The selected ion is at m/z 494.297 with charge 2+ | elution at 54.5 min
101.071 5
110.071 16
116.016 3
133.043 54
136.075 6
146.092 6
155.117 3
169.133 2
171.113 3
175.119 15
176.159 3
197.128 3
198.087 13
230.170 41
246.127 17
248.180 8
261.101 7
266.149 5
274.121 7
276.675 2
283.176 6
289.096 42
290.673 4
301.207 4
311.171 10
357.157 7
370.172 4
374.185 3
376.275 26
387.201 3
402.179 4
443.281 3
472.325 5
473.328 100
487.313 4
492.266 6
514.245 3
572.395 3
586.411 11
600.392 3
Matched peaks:
473.328: y(2)
133.043: C(cam) immonium
289.096: b(3)
230.170: intact tag
376.275: y(1)
246.127: int C(+57.02)L-CO
586.411: y(3)
274.121: int C(+57.02)L
261.101: a(3)
101.071: a(2)
402.179: b(4)
374.185: a(4)
Plausible peptides:
* GAC(+57.02)LLPK(+229.16) (90%)
Elemental formula: C41[13C]4H79N10[15N]O11S | Backbone bonds with an ion: 4 of 6 | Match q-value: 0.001 | Order not fixed by the main ion series: G1-C3

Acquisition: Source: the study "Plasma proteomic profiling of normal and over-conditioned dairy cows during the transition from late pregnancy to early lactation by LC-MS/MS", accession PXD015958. The sample originates from Bos taurus. The study asks how the plasma proteome of dairy cows changes during the transition from late pregnancy to early lactation, and whether it differs between over-conditioned (high body condition score) and normal cows. Plasma from 5 cows per group at days -49, +7 and +21 relative to calving was measured by TMT 10plex quantitative proteomics, with a pooled internal standard in each plex. The enzyme used for digestion was trypsin. Note that the instrument was Q Exactive Plus.